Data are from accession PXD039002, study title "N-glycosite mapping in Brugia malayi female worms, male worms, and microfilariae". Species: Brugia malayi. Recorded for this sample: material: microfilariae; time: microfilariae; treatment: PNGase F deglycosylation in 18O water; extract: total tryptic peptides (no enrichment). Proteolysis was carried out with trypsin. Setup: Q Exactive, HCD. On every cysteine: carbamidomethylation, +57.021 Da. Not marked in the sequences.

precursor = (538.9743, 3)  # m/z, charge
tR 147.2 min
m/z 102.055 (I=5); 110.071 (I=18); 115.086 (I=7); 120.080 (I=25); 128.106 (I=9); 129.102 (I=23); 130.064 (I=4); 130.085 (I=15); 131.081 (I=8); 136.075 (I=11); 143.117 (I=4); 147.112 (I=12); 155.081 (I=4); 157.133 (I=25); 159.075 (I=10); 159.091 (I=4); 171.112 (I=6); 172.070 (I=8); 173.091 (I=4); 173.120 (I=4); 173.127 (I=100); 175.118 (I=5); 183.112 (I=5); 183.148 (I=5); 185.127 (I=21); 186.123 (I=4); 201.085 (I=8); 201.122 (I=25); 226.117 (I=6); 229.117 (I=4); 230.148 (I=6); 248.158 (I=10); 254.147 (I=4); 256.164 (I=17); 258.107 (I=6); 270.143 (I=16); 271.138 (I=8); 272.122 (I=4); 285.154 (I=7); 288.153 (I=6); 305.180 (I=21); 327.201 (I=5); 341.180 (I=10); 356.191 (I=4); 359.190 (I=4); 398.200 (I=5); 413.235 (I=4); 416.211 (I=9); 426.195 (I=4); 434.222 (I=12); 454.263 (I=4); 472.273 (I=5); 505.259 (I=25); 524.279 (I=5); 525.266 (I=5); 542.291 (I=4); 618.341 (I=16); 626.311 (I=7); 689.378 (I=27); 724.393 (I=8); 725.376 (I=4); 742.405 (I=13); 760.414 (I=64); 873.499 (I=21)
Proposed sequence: SLSALGNVIAALAEGTK
Est. probability: 99%
Alternatives: nothing close
Modified residues: none
Precursor error: +1.4 ppm
Bond coverage: 13 of 16
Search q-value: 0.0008
Source protein: Kinesin-like protein (Bma-unc-116, A0A0H5S9P3)
Position in protein: 263-279
Species: Brugia malayi
Stretches of unproven order: S1-L2, G6-V8
Annotated peaks: y1 at 147.112; y2 at 248.158; y3 at 305.180; y4 at 434.222; y5 at 505.259; y6 at 618.341; y7 at 689.378; y8 at 760.414; y9 at 873.499; b2 at 201.122; b3 at 288.153; b4 at 359.190; b5 at 472.273; b8 at 742.405; y1-H2O at 129.102; y1-NH3 at 130.085; y2-H2O at 230.148; y4-H2O at 416.211; b2-H2O at 183.112; b3-H2O at 270.143; b4-H2O at 341.180; b5-H2O at 454.263; b7-NH3 at 626.311; b8-H2O at 724.393; b8-NH3 at 725.376; a2 at 173.127; int(SA-CO) at 131.081; int(LG-CO) at 143.117; int(AL-CO) at 157.133; int(SA) at 159.075; int(LG) at 171.112; int(GN) at 172.070; int(AE-CO) at 173.091; int(AL) at 185.127; int(AE) at 201.085; int(IAA) at 256.164; int(AEG) at 258.107; int(GNV) at 271.138; int(LGN) at 285.154; int(NVI) at 327.201; int(ALGN) at 356.191; imm E at 102.055